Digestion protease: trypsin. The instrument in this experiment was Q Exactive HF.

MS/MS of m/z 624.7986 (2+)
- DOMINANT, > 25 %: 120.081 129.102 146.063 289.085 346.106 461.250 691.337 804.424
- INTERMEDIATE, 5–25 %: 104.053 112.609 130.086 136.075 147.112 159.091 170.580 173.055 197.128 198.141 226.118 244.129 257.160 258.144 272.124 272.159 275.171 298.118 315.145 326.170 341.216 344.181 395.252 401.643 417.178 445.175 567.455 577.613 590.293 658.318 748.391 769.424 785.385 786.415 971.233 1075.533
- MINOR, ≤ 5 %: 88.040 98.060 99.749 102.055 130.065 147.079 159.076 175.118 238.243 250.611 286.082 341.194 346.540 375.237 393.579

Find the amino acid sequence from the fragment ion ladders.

The precursor sits at m/z 624.7986 with charge 2+, so the neutral mass is 1247.583 Da.

Here is the y series, read from the C-terminus and starting from water plus a proton (19.018):
y1 147.112: +128.094 = K
y2 275.171: +128.059 = Q
y3 461.250: +186.079 = W
y4 590.293: +129.043 = E
y5 691.337: +101.044 = T
y6 804.424: +113.087 = L/I
y 1075.533: +271.109 = a gap that could be D + R
Interval from the last y ion to the full peptide (MH+): 173.06 = M with the terminal +42.01

b-ion series, N-terminus onward, starting at 1.007 (a proton):
b2 289.085: +288.078 = a gap that could be C(+57.02) + Q
b3 346.106: +57.021 = G
b4 445.175: +99.069 = V

The complement of y 1075.533 lies 115.02 from b 289.085: D

The peptide in the match is [Acetyl]-MDGVITEWQK, at 1247.586 Da by calculation. The steps do not tell L from I, so the letters chosen there are not shown by the ladders.

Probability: 0.99
Marked peaks: D immonium 88.040; E immonium 102.055; M immonium 104.053; y1-H2O 129.102; y1-NH3 130.086; a1 146.063; y1 147.112; W immonium 159.091; internal DG 173.055; y2-H2O 257.160; y2-NH3 258.144; internal DGV 272.124; y2 275.171; b2 289.085; internal WQ 315.145; internal ITE-H2O 326.170; internal ITE 344.181; b3 346.106; a4 417.178; b4 445.175; y3 461.250; y4 590.293; y5 691.337; y6-H2O 786.415; y6 804.424; y9 1075.533